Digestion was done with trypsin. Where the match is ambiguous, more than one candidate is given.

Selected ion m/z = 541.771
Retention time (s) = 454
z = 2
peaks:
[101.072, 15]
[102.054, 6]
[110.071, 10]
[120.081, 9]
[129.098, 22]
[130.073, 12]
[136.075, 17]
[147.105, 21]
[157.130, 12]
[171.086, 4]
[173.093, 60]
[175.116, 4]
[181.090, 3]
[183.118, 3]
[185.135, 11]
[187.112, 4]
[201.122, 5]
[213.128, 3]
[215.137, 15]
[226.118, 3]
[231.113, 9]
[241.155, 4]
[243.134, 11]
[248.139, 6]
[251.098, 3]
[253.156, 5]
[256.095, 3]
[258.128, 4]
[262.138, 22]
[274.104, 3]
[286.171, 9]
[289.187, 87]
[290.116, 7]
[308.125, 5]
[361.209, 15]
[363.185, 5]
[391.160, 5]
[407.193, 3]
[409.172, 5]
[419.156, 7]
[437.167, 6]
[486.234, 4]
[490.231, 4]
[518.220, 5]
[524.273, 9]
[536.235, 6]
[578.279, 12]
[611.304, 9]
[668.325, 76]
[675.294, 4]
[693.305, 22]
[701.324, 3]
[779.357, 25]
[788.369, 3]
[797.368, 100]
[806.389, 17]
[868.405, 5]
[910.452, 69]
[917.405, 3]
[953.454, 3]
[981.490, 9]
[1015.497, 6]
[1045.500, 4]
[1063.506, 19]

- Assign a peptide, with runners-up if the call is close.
  TAIEGSYVDK (confidence 0.99)

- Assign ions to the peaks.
  102.054 [imm. E], 136.075 [imm. Y], 173.093 [b2], 243.134 [internal IE], 256.095 [internal EGS-18], 262.138 [y2], 274.104 [internal EGS], 290.116 [internal GSY-18], 308.125 [internal GSY], 361.209 [y3], 407.193 [internal GSYV], 437.167 [internal EGSY], 524.273 [y4], 611.304 [y5], 668.325 [y6], 779.357 [y7-18], 797.368 [y7], 910.452 [y8], 981.490 [y9]

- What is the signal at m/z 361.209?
  It is y3 at m/z 361.209: the last 3 residues (VDK), charge 1+.

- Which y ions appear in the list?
  y2, y3, y4, y5, y6, y7, y8 and y9.